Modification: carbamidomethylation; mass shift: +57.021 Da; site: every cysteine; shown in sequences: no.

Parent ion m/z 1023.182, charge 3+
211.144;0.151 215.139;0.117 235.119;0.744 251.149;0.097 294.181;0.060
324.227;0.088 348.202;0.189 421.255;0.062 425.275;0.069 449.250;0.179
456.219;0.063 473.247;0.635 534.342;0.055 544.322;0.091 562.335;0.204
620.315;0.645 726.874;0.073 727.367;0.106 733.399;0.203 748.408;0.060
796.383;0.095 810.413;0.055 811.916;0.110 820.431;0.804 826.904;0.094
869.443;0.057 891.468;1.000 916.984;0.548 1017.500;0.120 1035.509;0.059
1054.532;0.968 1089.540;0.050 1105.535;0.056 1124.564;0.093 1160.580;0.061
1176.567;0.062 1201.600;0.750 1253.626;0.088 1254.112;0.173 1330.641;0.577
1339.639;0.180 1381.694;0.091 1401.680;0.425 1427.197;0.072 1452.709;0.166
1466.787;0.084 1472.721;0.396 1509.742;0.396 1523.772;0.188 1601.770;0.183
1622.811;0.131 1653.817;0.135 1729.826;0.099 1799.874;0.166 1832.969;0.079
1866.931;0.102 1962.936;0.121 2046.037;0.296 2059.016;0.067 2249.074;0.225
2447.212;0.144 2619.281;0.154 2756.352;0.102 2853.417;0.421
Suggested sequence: ITPHLWFDKEAKEAAEFYASIFPNSR 99%
Modifications: none | Chemical formula: C144H207N35O40 | Theoretical neutral mass: 3066.5240 Da | Share of listed intensity explained: 70% | Bond coverage: 16 of 25 | Species: Nitrososphaera viennensis | Measured neutral mass: 3066.524 Da | Order taken from the database: I1-T2, F7-K12, P23-R26
Fragment ions: 891.468 -> y8+, 1054.532 -> y9+, 820.431 -> y7+, 1201.600 -> y10+, 235.119 -> int PH, 620.315 -> y5+, 473.247 -> y4+, 1330.641 -> y11+, 1401.680 -> y12+, 2853.417 -> y24+, 1472.721 -> y13+, 562.335 -> b5+, 733.399 -> y6+, 348.202 -> int PHL, 1601.770 -> y14+, 449.250 -> b4+, 2619.281 -> y22+, 1017.500 -> prec-NH3+++, 215.139 -> b2+, 2756.352 -> y23+, 1866.931 -> b16+, 251.149 -> int HL, 796.383 -> int PHLWFD, 1124.564 -> b19++, 544.322 -> b5-H2O+, 1466.787 -> b12+, 1427.197 -> y24++, 456.219 -> y4-NH3+, 421.255 -> a4+, 1160.580 -> y20++, 294.181 -> b3-H2O+, 748.408 -> b6+, 869.443 -> b15++, 534.342 -> a5+

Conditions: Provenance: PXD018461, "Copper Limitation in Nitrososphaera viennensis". Sample species: Nitrososphaera viennensis EN76. The sample: strain: EN76; material: cells; treatment: copper limitation (TETA chelator); time: 13 days; extract: TRIzol protein extract. The proteins had been digested by trypsin. Instrument | Q Exactive Plus. Fragments with a clear isotope pattern were recalculated as singly charged ions.